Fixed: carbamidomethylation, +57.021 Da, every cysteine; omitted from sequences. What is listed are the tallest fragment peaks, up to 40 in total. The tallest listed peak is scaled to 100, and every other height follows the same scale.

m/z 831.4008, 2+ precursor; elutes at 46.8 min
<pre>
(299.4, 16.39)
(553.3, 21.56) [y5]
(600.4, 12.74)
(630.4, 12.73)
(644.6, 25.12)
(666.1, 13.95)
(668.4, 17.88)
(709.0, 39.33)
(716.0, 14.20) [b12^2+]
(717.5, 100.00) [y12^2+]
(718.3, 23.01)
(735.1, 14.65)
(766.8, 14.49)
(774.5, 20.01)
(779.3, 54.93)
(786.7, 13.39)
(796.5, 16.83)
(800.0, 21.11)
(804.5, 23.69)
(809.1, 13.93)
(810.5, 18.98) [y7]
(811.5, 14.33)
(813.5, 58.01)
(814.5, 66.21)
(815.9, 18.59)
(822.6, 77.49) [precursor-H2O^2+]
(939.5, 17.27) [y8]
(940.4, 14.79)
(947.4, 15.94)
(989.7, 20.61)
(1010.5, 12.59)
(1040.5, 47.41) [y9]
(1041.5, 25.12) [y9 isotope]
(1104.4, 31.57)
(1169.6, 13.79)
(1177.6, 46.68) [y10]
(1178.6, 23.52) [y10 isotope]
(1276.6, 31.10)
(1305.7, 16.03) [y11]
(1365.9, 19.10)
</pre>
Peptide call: IDKQHTEQEASYGR, 0.99
Modifications: none
Calculated mass: 1660.7805 Da
Precursor mass error: +3.9 ppm
Matched intensity: 38%
Backbone bonds with an ion: 8 of 13
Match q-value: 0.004
Source protein: Unconventional myosin-Id (MYO1D, F1PRN2)
Location: 327-340
Neutral mass: 1660.787 Da
Termini: one end was not made by the enzyme
Order not shown by the fragments: I1-D2, Q8-E9, A10-Y12, G13-R14

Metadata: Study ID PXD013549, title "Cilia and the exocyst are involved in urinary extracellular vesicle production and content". This sample is of Canis lupus familiaris origin. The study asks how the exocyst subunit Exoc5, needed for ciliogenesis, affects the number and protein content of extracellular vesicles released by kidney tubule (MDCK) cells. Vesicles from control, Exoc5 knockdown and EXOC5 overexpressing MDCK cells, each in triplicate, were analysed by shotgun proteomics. Experimental condition: strain: MDCK; material: extracellular vesicles from conditioned medium; medium: MEM with 5% exosome-depleted FBS; extract: ultracentrifugation pellet, tryptic digest. Cleaved with trypsin. Instrument used: LTQ Orbitrap Elite. Fragment tolerance: 0.5 m/z.